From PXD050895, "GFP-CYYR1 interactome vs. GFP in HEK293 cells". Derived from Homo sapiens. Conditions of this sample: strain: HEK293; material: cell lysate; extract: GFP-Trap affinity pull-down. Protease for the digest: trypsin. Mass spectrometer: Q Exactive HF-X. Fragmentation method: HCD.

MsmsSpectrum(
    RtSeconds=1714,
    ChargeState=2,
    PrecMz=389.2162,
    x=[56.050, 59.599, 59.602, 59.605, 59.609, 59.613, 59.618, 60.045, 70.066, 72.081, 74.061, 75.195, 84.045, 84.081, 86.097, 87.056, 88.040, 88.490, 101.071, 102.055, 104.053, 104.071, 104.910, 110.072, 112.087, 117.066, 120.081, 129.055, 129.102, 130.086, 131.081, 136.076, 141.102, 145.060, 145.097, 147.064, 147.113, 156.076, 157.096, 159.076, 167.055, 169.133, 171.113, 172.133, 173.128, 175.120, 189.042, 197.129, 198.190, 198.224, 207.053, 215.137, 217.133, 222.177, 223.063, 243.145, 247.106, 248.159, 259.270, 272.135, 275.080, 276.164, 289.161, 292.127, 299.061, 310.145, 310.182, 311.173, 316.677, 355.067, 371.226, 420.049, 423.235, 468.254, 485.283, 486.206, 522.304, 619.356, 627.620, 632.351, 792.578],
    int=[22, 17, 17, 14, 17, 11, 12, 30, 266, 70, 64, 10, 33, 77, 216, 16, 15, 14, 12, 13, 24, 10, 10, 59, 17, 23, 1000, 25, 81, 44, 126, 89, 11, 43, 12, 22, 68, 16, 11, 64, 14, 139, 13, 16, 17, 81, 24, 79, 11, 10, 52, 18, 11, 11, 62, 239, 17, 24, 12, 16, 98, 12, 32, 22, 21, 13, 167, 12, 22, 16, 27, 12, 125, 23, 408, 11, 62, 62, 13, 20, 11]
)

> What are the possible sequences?
  SAPVFTR: almost certain

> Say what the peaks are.
a1	60.045
imm. P	70.066
imm. V	72.081
imm. T	74.061
imm. R-NH3	112.087
imm. F	120.081
a2	131.081
b2	159.076
internal PV-CO	169.133
y1	175.120
internal PV	197.129
y2	276.164
y5^2	310.182
y3	423.235
y4	522.304
y5	619.356

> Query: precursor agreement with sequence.
Against the calculated m/z of 389.2163, the error is -0.3 ppm.

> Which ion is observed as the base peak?
m/z 120.081, ion imm. F, the immonium ion of phenylalanine.